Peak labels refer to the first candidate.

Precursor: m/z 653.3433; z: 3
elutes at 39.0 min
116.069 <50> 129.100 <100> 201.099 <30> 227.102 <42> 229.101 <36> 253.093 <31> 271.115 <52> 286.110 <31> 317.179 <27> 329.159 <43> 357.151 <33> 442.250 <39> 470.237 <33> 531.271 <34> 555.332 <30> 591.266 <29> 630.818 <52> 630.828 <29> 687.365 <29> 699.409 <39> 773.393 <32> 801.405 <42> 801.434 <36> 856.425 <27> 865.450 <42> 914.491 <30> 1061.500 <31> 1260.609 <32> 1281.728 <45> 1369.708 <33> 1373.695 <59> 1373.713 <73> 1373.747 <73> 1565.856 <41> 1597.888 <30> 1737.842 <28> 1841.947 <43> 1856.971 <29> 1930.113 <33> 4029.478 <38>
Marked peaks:
1373.71	b12
271.12	b2-NH3
630.82	b11++
116.07	y1
865.45	b16++
801.41	b7
531.27	b9++
470.24	PMGAL internal
1260.61	b11
1061.50	b9
914.49	b8
201.10	b3-H2O++
687.37	b12++
591.27	b5
856.43	b16-H2O++
Match: MRMATPLLM(ox)QALPMGALP (confidence 90%)
Error: +3.0 ppm | Explained intensity: 37% | Cleavages seen: 8 of 17 | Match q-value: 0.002 | Protein's organism: Homo sapiens

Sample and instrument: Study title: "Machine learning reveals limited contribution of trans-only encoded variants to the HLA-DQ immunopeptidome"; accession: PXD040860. Derived from Homo sapiens. The sample: run type: fraction series; strain: IHW09093; material: HLA-homozygous B lymphoblastoid cells; medium: RPMI with 15% fetal bovine serum and sodium pyruvate; extract: HLA-DQ-bound peptides (SPVL3 antibody affinity eluate); fraction: RP-HPLC fraction 28. Protease: none. Which instrument? TripleTOF 5600.